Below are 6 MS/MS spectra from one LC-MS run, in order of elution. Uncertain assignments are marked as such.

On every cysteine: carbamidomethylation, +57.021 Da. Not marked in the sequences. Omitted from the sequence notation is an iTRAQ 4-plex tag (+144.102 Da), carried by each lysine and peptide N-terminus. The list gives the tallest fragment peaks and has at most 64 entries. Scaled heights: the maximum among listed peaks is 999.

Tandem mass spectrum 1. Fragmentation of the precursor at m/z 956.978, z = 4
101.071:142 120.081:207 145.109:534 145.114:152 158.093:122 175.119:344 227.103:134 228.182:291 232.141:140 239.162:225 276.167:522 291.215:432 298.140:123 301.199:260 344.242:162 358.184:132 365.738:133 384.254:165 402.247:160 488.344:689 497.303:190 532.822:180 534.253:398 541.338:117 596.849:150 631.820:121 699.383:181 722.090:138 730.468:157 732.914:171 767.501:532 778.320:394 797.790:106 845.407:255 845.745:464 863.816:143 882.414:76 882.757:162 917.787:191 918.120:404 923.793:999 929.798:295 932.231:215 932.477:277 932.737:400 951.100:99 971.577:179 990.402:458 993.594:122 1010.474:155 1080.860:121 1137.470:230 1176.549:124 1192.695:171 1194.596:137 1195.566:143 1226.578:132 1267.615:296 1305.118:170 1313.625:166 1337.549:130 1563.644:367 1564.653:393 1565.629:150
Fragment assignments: 175.119 = y_1+, 276.167 = y_2+, 534.253 = y_4+, 778.320 = y_6+, 990.402 = y_8+, 1137.470 = y_9+, 1337.549 = y_11+, 1563.644 = y_13+, 1267.615 = y_19++, 845.407 = y_19+++, 488.344 = b_2+, 158.093 = y_1-NH3+, 767.501 = b_5-H3PO4+, 384.254 = b_5-H3PO4++, 993.594 = b_7-H3PO4+, 497.303 = b_7-H3PO4++, 532.822 = b_8-H3PO4++, 1192.695 = b_9-H3PO4+, 596.849 = b_9-H3PO4++, 932.231 = parent-H3PO4++++, 298.140 = internal PEA, 699.383 = internal PKEEA, 971.577 = internal PKEEAK, 101.071 = imm(Q), 120.081 = imm(F), 145.109 = tag ion, 845.745 = y_19+++ 13C, 932.477 = parent-H3PO4++++ 13C, 1564.653 = y_13+ 13C
ID: AKPLS[Phospho]PEAQPKEEAKPEAEFPDEDEETR at M+1
Match confidence: strong

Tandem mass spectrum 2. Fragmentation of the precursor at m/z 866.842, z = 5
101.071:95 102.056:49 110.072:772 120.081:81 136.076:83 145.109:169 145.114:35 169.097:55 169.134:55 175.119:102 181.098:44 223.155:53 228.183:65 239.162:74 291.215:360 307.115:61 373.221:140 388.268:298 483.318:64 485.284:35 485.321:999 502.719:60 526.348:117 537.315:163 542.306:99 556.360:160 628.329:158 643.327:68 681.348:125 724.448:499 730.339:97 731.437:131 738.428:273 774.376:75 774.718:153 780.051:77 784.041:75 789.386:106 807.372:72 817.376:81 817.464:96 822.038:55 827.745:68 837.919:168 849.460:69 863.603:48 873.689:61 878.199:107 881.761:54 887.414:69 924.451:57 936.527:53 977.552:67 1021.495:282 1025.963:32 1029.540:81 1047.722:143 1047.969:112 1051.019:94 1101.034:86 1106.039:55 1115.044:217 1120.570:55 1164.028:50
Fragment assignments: 291.215 = y_1+, 388.268 = y_2+, 485.321 = y_3+, 556.360 = y_4+, 724.448 = y_6+, 936.527 = y_8+, 731.437 = y_12++, 1164.028 = b_20++, 822.038 = b_21+++, 483.318 = b_3-H3PO4+, 628.329 = b_10-H3PO4++, 837.919 = b_14-H3PO4++, 1051.019 = b_19-H3PO4++, 1115.044 = b_20-H3PO4++, 169.097 = internal PA, 485.284 = internal KPD, 526.348 = internal PVGK, 542.306 = internal GKPD, 738.428 = internal PVGKPD, 101.071 = imm(Q), 102.056 = imm(E), 110.072 = imm(H), 120.081 = imm(F), 136.076 = imm(Y), 145.109 = tag ion
ID: LS[Phospho]RGSIDREDGSFQGPTGNQHIYQPVGKPDPAAPPK at M+1
Match confidence: weak
Other candidates: LSRGS[Phospho]IDREDGSFQGPTGNQHIYQPVGKPDPAAPPK at M+1 (very weak)
Localization is not certain.

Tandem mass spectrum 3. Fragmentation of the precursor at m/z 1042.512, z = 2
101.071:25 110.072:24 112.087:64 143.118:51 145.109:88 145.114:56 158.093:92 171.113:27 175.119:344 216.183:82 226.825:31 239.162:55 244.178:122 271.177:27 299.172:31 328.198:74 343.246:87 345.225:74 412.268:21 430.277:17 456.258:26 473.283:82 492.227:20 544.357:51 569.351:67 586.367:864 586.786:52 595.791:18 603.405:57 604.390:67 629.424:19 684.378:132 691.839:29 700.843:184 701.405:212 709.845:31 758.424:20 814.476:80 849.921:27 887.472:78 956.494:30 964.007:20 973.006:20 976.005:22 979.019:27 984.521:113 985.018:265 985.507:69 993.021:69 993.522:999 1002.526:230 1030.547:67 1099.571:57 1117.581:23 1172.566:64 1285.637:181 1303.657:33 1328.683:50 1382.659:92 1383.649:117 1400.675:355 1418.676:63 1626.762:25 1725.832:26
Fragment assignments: 175.119 = y_1+, 345.225 = y_3+, 473.283 = y_4+, 586.367 = y_5+, 814.476 = y_7+, 1030.547 = y_9+, 1117.581 = y_10+, 1303.657 = y_12+, 1418.676 = y_13+, 709.845 = y_13++, 244.178 = b_1+, 343.246 = b_2+, 158.093 = y_1-NH3+, 271.177 = y_2-NH3+, 328.198 = y_3-NH3+, 456.258 = y_4-NH3+, 1099.571 = y_10-H2O+, 412.268 = b_3-H3PO4+, 956.494 = b_8-H3PO4+, 1172.566 = b_10-H3PO4+, 586.786 = b_10-H3PO4++, 1285.637 = b_11-H3PO4+, 1400.675 = b_12-H3PO4+, 700.843 = b_12-H3PO4++, 849.921 = b_15-H3PO4++, 216.183 = a_1+, 993.522 = parent-H3PO4++, 143.118 = internal GI-CO, 171.113 = internal GI, 299.172 = internal LQG, 101.071 = imm(Q), 112.087 = imm(R-NH3), 145.109 = tag ion
ID: VVS[Phospho]RN[Deamidated]GESSELDLQGIR
Match confidence: strong

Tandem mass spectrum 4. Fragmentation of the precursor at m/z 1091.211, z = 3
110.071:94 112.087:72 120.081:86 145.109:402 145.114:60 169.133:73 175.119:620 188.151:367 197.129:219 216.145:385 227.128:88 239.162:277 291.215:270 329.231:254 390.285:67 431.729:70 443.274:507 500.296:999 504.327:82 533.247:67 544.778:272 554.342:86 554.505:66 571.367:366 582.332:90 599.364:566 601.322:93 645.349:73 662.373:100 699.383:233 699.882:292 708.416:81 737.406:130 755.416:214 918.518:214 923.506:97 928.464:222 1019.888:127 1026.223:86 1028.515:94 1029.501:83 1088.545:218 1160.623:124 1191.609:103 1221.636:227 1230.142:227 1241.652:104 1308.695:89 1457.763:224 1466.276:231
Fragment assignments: 175.119 = y_1+, 662.373 = y_5+, 431.729 = y_7++, 1088.545 = y_9+, 544.778 = y_9++, 601.322 = y_10++, 699.383 = y_12++, 216.145 = b_1+, 329.231 = b_2+, 443.274 = b_3+, 500.296 = b_4+, 599.364 = b_5+, 645.349 = y_5-NH3+, 918.518 = y_15-H3PO4++, 1160.623 = y_20-H3PO4++, 582.332 = b_5-NH3+, 755.416 = b_7-H3PO4+, 188.151 = a_1+, 571.367 = a_5+, 169.133 = internal PV-CO, 197.129 = internal PV, 112.087 = imm(R-NH3), 120.081 = imm(F), 145.109 = tag ion, 699.882 = y_12++ 13C
ID: ALNGVSS[Phospho]PVSSNPKS[Phospho]PVLPEEAPFSRR at M+1
Match confidence: moderate
Other candidates: ALNGVS[Phospho]SPVSSNPKS[Phospho]PVLPEEAPFSRR at M+1 (very weak)
Localization is not certain.

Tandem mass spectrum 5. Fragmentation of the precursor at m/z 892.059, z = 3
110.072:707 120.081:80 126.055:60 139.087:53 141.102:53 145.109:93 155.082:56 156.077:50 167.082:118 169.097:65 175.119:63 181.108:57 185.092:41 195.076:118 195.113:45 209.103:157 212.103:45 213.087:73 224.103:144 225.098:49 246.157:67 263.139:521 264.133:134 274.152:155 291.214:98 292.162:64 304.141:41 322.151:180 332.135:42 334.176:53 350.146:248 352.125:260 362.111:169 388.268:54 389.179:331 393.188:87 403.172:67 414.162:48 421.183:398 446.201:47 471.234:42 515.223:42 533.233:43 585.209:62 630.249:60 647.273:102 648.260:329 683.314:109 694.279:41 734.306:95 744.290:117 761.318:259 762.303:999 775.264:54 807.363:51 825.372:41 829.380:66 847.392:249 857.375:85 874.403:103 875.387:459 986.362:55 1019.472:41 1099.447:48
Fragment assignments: 263.139 = y_2+, 334.176 = y_3+, 471.234 = y_4+, 683.314 = y_6+, 274.152 = b_1+, 389.179 = b_2+, 446.201 = b_3+, 533.233 = b_4+, 648.260 = b_5+, 762.303 = b_6+, 875.387 = b_7+, 515.223 = b_4-H2O+, 630.249 = b_5-H2O+, 744.290 = b_6-H2O+, 857.375 = b_7-H2O+, 246.157 = a_1+, 734.306 = a_6+, 847.392 = a_7+, 141.102 = internal AP-CO, 155.082 = internal PG, 167.082 = internal PS-H2O, 169.097 = internal AP, 181.108 = internal HA-CO, 185.092 = internal PS, 195.113 = internal PP, 209.103 = internal HA, 213.087 = internal PD, 350.146 = internal PDH, 414.162 = internal PGSGD, 421.183 = internal PDHA, 110.072 = imm(H), 120.081 = imm(F), 145.109 = tag ion
ID: EN[Deamidated]GSDNLPPSPGSGDQT[Phospho]LPDHAPF
Match confidence: strong

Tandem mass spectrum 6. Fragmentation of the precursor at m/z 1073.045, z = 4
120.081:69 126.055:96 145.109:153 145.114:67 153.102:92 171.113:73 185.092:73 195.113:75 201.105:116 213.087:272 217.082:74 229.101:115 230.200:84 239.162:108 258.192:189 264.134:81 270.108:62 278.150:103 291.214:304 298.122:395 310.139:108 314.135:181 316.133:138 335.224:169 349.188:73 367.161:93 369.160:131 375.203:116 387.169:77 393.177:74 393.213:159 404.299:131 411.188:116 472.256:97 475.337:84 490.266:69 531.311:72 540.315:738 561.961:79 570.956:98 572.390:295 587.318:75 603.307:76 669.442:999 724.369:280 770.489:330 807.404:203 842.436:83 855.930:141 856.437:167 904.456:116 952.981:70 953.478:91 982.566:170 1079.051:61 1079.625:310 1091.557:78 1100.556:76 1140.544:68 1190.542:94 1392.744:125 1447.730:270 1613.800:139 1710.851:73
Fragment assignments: 291.214 = y_1+, 404.299 = y_2+, 475.337 = y_3+, 572.390 = y_4+, 669.442 = y_5+, 335.224 = y_5++, 770.489 = y_6+, 982.566 = y_8+, 1079.625 = y_9+, 540.315 = y_9++, 1392.744 = y_12+, 258.192 = b_1+, 1447.730 = b_12+, 724.369 = b_12++, 531.311 = y_9-H2O++, 1613.800 = b_14-H3PO4+, 807.404 = b_14-H3PO4++, 1710.851 = b_15-H3PO4+, 855.930 = b_15-H3PO4++, 904.456 = b_16-H3PO4++, 952.981 = b_17-H3PO4++, 1100.556 = b_20-H3PO4++, 1140.544 = b_20-H2O++, 230.200 = a_1+, 185.092 = internal PS, 195.113 = internal PP, 201.105 = internal PM-CO, 213.087 = internal DP, 217.082 = internal DT, 229.101 = internal PM, 270.108 = internal GDP, 298.122 = internal PMS-H2O, 310.139 = internal PPD, 314.135 = internal SPE, 316.133 = internal PMS, 387.169 = internal PMSA, 393.213 = internal PPPT, 411.188 = internal PSPE, 490.266 = internal PPPPT, 587.318 = internal PPPPPT, 145.109 = tag ion, 856.437 = b_15-H3PO4++ 13C, 953.478 = b_17-H3PO4++ 13C
ID: IPQEPRPSPEGDPS[Phospho]PPPPPTPMSALVPDTPPDTPPALK at M+1
Match confidence: strong

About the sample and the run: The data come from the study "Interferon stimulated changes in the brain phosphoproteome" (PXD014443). Sample organism: Mus musculus. Sample conditions: material: primary astrocytes; extract: singly phosphorylated peptides; fraction: 2. The protein sample was treated with trypsin for digestion. Data acquired on Q Exactive.